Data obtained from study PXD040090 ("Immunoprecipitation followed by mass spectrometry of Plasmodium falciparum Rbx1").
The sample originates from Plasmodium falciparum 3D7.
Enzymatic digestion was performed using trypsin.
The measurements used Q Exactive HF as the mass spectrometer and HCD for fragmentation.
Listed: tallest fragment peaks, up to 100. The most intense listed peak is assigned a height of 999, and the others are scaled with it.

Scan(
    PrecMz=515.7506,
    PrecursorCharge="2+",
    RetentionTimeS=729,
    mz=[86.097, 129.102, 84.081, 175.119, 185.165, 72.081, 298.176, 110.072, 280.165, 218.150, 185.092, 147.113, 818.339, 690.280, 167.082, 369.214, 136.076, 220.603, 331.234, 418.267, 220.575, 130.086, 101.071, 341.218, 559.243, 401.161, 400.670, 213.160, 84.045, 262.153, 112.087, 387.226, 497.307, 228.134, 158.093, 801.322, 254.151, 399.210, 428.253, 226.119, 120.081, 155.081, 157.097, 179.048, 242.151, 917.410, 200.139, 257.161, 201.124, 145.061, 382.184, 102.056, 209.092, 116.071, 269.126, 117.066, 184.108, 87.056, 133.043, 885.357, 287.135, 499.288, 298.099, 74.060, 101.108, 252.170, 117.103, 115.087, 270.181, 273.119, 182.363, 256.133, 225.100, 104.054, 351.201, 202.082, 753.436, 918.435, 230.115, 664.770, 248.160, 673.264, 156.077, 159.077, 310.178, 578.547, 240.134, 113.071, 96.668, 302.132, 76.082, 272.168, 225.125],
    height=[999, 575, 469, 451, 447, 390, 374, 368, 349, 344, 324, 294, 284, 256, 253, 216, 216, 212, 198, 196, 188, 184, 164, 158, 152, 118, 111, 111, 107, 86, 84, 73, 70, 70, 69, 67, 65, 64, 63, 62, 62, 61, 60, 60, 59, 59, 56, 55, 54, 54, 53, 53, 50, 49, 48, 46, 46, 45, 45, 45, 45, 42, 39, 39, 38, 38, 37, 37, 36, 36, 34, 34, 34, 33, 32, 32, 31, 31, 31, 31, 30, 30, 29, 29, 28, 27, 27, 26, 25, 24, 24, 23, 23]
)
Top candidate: IVQMC(cam)HSR - firm, 99%
Molecular formula: C41H71N15O12S2
Precursor error: +1.8 ppm
Intensity explained: 41%
Bond coverage: 7 of 7
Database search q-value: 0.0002
Organism: Plasmodium falciparum
Identified fragments: imm. L/I 86.097 | y1 175.119 | a2 185.165 | imm. V 72.081 | imm. H 110.072 | y6 818.339 | y5 690.280 | imm. Q 101.071 | b3 341.218 | y4 559.243 | y6-NH3++ 401.161 | y6-H2O++ 400.670 | b2 213.160 | imm. Q-NH3 84.045 | y2 262.153 | imm. R-NH3 112.087 | y1-NH3 158.093 | y6-NH3 801.322 | y3 399.210 | y7 917.410 | y3-NH3 382.184 | imm. C(cam) 133.043 | imm. M 104.054 | y5-NH3 673.264